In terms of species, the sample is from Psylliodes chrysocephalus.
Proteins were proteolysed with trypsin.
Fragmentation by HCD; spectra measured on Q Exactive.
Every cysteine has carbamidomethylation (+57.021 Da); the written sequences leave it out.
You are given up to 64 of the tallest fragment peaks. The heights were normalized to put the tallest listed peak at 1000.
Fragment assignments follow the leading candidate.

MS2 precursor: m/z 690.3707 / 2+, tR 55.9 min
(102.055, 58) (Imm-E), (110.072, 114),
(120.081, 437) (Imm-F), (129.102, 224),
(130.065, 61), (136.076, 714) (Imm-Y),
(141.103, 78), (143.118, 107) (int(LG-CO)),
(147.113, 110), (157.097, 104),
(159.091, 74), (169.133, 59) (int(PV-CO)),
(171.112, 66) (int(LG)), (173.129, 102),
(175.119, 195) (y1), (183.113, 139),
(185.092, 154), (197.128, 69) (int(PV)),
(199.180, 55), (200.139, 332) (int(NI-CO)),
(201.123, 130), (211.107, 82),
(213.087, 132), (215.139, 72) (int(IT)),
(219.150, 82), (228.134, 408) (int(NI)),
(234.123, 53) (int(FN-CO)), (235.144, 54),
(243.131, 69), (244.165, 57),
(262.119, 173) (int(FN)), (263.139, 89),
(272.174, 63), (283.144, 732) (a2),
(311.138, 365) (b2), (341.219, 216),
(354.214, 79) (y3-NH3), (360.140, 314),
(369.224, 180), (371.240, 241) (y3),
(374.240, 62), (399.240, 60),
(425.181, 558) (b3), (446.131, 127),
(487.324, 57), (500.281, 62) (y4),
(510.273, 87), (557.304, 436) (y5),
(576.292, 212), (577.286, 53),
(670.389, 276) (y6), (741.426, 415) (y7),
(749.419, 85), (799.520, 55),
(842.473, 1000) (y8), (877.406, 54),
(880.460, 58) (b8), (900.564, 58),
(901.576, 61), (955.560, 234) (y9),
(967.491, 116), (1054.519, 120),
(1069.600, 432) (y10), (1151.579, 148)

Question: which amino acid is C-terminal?
Arginine, symbol R.

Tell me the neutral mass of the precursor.
1378.727 Da; that is (m/z − 1.00728) times 2.

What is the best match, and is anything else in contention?
YFNITALGEPVR
Reliability: 0.99

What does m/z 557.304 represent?
m/z 557.304 = y5; the last 5 residues (GEPVR), charge 1+.

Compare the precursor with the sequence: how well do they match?
Calculation gives m/z 690.3695, hence an error of +1.7 ppm.

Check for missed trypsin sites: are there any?
It has none.

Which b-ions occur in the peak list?
b2, b3 and b8.